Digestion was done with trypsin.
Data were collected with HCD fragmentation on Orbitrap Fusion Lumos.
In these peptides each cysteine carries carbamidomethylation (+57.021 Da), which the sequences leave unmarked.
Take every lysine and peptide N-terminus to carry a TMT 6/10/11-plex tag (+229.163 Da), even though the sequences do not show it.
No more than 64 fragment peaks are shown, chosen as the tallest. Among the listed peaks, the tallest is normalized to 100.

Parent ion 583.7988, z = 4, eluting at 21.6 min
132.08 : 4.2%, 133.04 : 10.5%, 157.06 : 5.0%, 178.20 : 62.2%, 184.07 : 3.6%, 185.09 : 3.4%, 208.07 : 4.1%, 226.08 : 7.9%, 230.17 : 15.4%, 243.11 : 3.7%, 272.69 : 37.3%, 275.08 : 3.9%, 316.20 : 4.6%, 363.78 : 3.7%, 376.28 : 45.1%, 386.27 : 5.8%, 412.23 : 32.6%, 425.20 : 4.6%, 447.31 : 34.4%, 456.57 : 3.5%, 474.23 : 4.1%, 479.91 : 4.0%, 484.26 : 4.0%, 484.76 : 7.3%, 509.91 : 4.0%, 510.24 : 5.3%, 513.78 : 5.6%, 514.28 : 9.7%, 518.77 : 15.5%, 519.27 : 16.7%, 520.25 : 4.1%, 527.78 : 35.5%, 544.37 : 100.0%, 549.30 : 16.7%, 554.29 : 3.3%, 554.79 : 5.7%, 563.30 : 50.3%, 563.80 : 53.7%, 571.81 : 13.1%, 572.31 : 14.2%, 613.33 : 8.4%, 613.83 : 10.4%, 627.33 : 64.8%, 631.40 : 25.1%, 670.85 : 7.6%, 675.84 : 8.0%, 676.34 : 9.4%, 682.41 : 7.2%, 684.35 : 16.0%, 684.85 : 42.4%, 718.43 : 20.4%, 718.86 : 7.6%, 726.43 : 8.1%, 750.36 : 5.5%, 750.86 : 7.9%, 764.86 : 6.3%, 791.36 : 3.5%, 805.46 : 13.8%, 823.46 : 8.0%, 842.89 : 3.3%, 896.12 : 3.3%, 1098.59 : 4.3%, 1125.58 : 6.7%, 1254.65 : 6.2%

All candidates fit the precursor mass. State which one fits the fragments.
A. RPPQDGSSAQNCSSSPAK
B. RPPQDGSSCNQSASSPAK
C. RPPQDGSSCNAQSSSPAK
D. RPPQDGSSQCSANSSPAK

RPPQDGSSAQNCSSSPAK, choice A. b and y ion matches: 17 for A, 12 for B, 13 for C and 13 for D.

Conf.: near certain, 99%
What each peak is: 133.04 is immonium C(cam), 185.09 is int SP, 230.17 is cleaved tag, 243.11 is int QN, 272.69 is y3++, 275.08 is int NC, 316.20 is y4++, 376.28 is y1, 386.27 is b1, 412.23 is b5++, 447.31 is y2, 484.26 is b7++, 518.77 is b8-H2O++, 519.27 is b8-H2O++ 13C, 527.78 is b8++, 544.37 is y3, 554.29 is b9-H2O++, 563.30 is b9++, 563.80 is b9++ 13C, 627.33 is b10++, 631.40 is y4, 675.84 is b11-NH3++, 676.34 is b11-NH3++ 13C, 684.35 is b11++, 718.43 is y5, 805.46 is y6, 823.46 is b5, 1125.58 is b9